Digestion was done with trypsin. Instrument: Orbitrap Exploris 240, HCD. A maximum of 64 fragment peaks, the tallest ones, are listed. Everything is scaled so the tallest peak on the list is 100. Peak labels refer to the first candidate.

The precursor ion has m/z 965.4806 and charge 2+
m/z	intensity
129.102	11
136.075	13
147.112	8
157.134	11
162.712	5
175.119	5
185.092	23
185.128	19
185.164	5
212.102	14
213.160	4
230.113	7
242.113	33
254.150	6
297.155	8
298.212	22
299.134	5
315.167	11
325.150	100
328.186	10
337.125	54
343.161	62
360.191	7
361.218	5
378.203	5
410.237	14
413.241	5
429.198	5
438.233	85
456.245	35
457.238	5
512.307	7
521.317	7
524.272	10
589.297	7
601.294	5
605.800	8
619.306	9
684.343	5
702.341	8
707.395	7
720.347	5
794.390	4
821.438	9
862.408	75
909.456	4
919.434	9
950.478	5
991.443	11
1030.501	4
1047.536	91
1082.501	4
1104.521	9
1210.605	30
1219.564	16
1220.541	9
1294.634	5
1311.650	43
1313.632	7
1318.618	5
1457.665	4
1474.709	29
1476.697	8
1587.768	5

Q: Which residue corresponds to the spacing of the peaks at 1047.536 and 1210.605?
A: Difference 163.069, in line with tyrosine (Y) (residue mass 163.063).

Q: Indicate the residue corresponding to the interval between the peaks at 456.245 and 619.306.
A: The two peaks differ by 163.061; this matches tyrosine (Y), residue mass 163.063.

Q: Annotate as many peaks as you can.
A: 147.112 = y1 +K | 521.317 = y4 +RAF | 707.395 = y5 +W | 821.438 = y6 +N | 950.478 = y7 +E | 1047.536 = y8 +P | 524.272 = y8^2+ | 1210.605 = y9 +Y | 605.800 = y9^2+ | 1311.650 = y10 +T | 1474.709 = y11 +Y | 1587.768 = y12 +L | 794.390 = y12^2+ | 185.092 = b2 +[+42.0106]-AA | 242.113 = b3 +G | 343.161 = b4 +T | 456.245 = b5 +L | 619.306 = b6 +Y | 720.347 = b7 +T | 129.102 = y1-H2O | 1030.501 = y8-NH3 | 1294.634 = y10-NH3 | 1457.665 = y11-NH3 | 325.150 = b4-H2O | 438.233 = b5-H2O | 601.294 = b6-H2O | 702.341 = b7-H2O | 315.167 = a4 | 212.102 = internal-AGT-H2O | 230.113 = internal-AGT | 360.191 = internal-TLY-H2O | 378.203 = internal-TLY | 136.075 = imm. Y

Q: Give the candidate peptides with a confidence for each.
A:
1. [+42.0106]-AAGTLYTYPENWRAFK (99%)

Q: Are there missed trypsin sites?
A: 1 missed, following R13.

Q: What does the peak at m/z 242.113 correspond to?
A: That's b3 at m/z 242.113, in other words the first 3 residues (AAG), charge 1+.

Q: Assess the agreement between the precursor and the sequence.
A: With a calculated m/z of 965.4783, the error comes to +2.4 ppm.

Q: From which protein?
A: Elongation factor 1-gamma (EEF1G, P26641), residues 2 to 17.